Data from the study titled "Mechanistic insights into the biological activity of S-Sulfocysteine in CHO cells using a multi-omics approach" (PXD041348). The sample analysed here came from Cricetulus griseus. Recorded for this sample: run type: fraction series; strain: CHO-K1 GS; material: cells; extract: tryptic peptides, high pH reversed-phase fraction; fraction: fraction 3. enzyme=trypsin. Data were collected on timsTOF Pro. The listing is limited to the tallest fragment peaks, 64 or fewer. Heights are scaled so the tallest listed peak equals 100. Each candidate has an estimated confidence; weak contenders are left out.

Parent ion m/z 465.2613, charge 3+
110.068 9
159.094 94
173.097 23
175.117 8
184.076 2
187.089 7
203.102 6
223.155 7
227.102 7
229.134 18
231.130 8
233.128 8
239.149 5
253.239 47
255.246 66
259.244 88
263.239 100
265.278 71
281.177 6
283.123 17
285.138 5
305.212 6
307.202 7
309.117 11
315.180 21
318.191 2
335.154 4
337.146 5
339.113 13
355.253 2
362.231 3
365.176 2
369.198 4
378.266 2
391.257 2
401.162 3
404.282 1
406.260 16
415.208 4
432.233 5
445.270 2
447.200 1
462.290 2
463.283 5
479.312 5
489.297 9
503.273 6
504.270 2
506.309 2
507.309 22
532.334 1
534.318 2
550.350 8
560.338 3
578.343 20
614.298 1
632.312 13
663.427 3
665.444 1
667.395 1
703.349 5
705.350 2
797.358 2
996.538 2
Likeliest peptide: (tmtpro)-TTAIAEAWAR 99%
Precursor mass error: -4.7 ppm
Matched intensity: 16%
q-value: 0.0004
Precursor neutral mass: 1392.762 Da
Cleavage: one end was not made by the enzyme
Stretches of unproven order: W8-A9
Fragment assignments: 175.117 -> y1; 432.233 -> y3; 503.273 -> y4; 632.312 -> y5; 703.349 -> y6; 406.260 -> b1; 507.309 -> b2; 578.343 -> b3; 415.208 -> y3-NH3; 614.298 -> y5-H2O; 489.297 -> b2-H2O; 560.338 -> b3-H2O; 378.266 -> a1; 479.312 -> a2; 550.350 -> a3; 305.212 -> intact tag